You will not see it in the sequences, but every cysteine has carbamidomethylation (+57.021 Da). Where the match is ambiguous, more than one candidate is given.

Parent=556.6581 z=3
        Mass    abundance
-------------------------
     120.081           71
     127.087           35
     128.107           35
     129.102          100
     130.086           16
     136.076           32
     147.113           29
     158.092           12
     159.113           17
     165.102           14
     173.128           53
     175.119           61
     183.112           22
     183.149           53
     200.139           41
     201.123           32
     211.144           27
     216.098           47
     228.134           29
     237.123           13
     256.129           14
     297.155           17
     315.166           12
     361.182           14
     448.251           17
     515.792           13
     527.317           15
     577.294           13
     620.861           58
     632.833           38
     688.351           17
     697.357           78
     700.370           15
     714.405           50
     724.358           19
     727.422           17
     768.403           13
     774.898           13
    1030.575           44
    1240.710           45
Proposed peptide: VTNIPISTKPIEVEK 90%
Modified residues: none
Elemental formula: C75H130N18O24
Error: +1.2 ppm
Bond coverage: 6 of 14
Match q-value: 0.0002
Protein match: Transglutaminase-like domain-containing protein (DPMN_165243, A0A9D4EVQ6)
Residues: 580-594
Species: Dreissena polymorpha
Precursor neutral mass: 1666.952 Da
Matched peaks:
129.102  y1-H2O
130.086  y1-NH3
147.113  y1
173.128  a2
183.112  b2-H2O
201.123  b2
297.155  b3-H2O
315.166  b3
515.792  y9++
527.317  int. PISTK
620.861  y11++
714.405  y6
1030.575  y9
1240.710  y11

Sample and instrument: Species sampled: Dreissena polymorpha. Proteins were digested with trypsin. Analysis was carried out on Q Exactive HF.